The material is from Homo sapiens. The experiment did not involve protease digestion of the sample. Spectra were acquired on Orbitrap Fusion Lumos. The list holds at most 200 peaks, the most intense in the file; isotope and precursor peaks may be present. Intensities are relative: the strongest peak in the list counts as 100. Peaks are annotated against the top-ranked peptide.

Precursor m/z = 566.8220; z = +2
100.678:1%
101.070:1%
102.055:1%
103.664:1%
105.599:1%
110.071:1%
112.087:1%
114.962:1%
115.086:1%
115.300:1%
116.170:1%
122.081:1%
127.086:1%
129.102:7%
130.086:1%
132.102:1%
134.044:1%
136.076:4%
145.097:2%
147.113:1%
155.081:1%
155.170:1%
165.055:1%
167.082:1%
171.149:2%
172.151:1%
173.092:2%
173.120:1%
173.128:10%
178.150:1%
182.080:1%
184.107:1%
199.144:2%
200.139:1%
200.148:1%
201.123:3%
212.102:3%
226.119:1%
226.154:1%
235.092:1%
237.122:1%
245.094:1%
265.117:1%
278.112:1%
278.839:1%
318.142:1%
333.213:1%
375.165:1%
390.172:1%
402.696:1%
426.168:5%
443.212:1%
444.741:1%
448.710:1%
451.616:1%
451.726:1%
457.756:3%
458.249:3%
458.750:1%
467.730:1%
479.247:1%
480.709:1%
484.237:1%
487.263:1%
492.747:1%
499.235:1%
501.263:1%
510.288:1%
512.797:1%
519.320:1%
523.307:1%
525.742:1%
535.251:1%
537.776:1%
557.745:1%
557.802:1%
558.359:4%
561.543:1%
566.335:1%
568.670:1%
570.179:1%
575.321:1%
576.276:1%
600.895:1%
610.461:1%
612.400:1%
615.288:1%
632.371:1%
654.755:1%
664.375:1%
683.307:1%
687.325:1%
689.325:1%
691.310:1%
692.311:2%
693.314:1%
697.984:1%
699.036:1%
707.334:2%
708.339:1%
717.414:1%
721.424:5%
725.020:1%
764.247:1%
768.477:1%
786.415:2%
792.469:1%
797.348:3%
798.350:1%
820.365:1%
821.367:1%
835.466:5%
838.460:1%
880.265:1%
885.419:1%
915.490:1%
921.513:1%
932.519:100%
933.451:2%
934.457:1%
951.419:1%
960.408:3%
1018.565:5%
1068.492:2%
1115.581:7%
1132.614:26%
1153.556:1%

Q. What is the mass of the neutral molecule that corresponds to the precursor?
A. 1131.629 Da [(m/z − 1.00728) × 2].

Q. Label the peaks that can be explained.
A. 147.113 y1 | 333.213 y3 | 558.359 y5 | 721.424 y6 | 835.466 y7 | 932.519 y8 | 523.307 y9++ | 201.123 b2 | 129.102 y1-H2O | 130.086 y1-NH3 | 915.490 y8-NH3 | 457.756 y8-H2O++ | 458.249 y8-NH3++ | 173.128 a2 | 226.154 int(PK) | 278.112 int(NY) | 375.165 int(PNY) | 136.076 Y immonium | 458.750 y8-NH3++ iso1

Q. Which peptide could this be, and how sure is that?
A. SLPNYPKSVK
P(correct): 0.99
Next best: n/a
Probably co-isolated: NPEKRYNVL, charge 2, m/z 566.81; its peaks: 132.102 y1 | 212.102 b2 | 664.375 y5 | 792.469 y6 | 921.513 y7 | 1018.565 y8